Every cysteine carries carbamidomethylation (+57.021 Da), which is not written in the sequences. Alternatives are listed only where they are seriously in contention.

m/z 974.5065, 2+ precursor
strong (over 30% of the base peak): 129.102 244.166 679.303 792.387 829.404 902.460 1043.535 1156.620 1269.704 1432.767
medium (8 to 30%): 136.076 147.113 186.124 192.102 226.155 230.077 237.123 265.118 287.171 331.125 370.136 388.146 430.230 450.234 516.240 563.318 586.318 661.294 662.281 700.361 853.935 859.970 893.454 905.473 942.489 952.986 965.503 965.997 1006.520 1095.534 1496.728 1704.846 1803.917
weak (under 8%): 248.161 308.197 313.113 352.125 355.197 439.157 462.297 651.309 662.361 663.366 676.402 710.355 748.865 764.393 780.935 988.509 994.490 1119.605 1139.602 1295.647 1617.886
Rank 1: NDTGKYILTIENGVGEPK
Assignment confidence: 99%
Mods: none
Precursor error: +1.8 ppm
Cleavages seen: 15 of 17
Taxon: Homo sapiens
Observed mass: 1946.998 Da
Peak labels: 1156.620 y11, 244.166 y2, 1043.535 y10, 1432.767 y13, 1269.704 y12, 129.102 y1-H2O, 679.303 b6, 792.387 b7, 829.404 y8, 430.230 y4, 942.489 y9, 230.077 b2, 905.473 b8, 965.997 prec-NH3++, 700.361 y7, 661.294 b6-H2O, 136.076 imm. Y, 287.171 int TGK, 186.124 int GK, 516.240 b5, 226.155 y2-H2O, 859.970 y16++, 586.318 y6, 370.136 b4-H2O, 331.125 b3, 1704.846 b16, 147.113 y1, 965.503 prec-H2O++, 450.234 int TGKY, 1006.520 b9, 388.146 b4, 662.281 b6-NH3, 355.197 y3-H2O, 1119.605 b10, 313.113 b3-H2O, 764.393 a7, 1617.886 y15, 651.309 a6, 780.935 y14++, 988.509 b9-H2O, 1139.602 y11-NH3, 710.355 b13++

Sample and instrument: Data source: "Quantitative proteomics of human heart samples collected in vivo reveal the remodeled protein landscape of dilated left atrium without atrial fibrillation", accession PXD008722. Organism(s): Homo sapiens. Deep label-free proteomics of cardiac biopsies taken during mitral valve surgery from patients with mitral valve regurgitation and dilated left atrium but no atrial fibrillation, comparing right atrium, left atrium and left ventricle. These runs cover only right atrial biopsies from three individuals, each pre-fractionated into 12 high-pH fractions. Conditions of this sample: material: right atrium biopsy; clinical group: mitral valve regurgitation; fraction: 10. Protein cleavage by trypsin. Instrument: Q Exactive (fragmentation by HCD).